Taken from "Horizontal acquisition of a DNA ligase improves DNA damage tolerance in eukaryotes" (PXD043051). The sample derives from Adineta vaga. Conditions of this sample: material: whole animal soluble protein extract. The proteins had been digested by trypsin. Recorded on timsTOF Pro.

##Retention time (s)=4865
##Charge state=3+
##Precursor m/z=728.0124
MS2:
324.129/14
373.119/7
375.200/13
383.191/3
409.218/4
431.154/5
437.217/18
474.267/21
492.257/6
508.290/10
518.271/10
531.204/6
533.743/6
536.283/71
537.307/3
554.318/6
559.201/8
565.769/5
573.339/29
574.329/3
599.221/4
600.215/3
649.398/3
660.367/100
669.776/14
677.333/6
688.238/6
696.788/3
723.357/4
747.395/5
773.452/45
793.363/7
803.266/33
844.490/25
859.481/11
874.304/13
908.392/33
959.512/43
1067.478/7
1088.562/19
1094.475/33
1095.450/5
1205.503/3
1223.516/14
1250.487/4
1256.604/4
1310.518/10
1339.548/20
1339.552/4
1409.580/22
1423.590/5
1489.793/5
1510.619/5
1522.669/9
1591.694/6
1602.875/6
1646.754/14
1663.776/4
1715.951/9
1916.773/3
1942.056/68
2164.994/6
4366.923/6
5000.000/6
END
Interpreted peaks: y3 375.200; y4 474.267; y5 573.339; y6 660.367; y7 773.452; y8 844.490; y9 959.512; y10 1088.562; y14 1646.754; b3 324.129; b4 437.217; b5 536.283; b7 793.363; b8 908.392; b9 1094.475; b10 1223.516; b11++ 669.776; b12 1409.580; b13 1522.669; b5-H2O 518.271; b10-H2O 1205.503; b14-H2O 1591.694; a4 409.218; a5 508.290; PC(+57.02)D internal 373.119; DWE internal 431.154; PC(+57.02)DW internal 559.201; PC(+57.02)DWE internal 688.238; PC(+57.02)DWED internal 803.266
Top hit: EGHLVPC(+57.02)DWEDALSVVAER (confidence 99%)
Error: -0.3 ppm
Explained intensity: 70%
Bonds covered: 13 of 18